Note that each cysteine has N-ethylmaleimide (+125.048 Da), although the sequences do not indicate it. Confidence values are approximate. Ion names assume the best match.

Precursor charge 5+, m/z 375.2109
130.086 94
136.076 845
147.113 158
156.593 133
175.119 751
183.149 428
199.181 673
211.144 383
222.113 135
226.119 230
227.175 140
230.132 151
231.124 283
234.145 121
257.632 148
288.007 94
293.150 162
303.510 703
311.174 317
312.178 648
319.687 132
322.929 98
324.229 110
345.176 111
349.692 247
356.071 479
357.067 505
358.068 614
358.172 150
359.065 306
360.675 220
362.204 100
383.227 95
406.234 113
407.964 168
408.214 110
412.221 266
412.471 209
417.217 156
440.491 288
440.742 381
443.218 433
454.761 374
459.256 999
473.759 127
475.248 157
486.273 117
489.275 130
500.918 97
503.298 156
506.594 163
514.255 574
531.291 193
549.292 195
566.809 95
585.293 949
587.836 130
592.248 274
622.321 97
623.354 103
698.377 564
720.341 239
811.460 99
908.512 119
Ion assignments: 585.293 [y5] | 175.119 [y1] | 303.510 [y8+++] | 199.181 [a2] | 312.178 [y2] | 514.255 [y4] | 698.377 [y6] | 443.218 [y3] | 183.149 [int PL-CO] | 211.144 [int PL] | 454.761 [y8++] | 349.692 [y6++] | 549.292 [y14+++] | 531.291 [b9++] | 506.594 [y13+++] | 293.150 [y5++] | 358.172 [int KND] | 257.632 [y4++] | 227.175 [b2] | 222.113 [y3++] | 156.593 [y2++] | 587.836 [b10++] | 473.759 [b8-H2O++] | 908.512 [y8] | 406.234 [y7++] | 324.229 [int PLI] | 811.460 [y7]
Likeliest peptide: LIKNDDKHPLIAAMHR 0.99
Mods: none
Theoretical neutral mass: 1871.0200 Da
Precursor error: -1.0 ppm
Share of listed intensity explained: 50%
Bond coverage: 10 of 15
Source protein: E3 SUMO-protein ligase RanBP2 (Nup358, A0A0B4K7J2)
Location: 779-794

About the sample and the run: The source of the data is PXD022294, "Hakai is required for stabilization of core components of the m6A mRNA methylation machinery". Taxon: Drosophila melanogaster. Sample conditions: strain: S2R+; material: cells; genotype: control knockdown (lacZ dsRNA). The proteins were cleaved with trypsin. Spectra were acquired by HCD fragmentation; the instrument was Q Exactive Plus.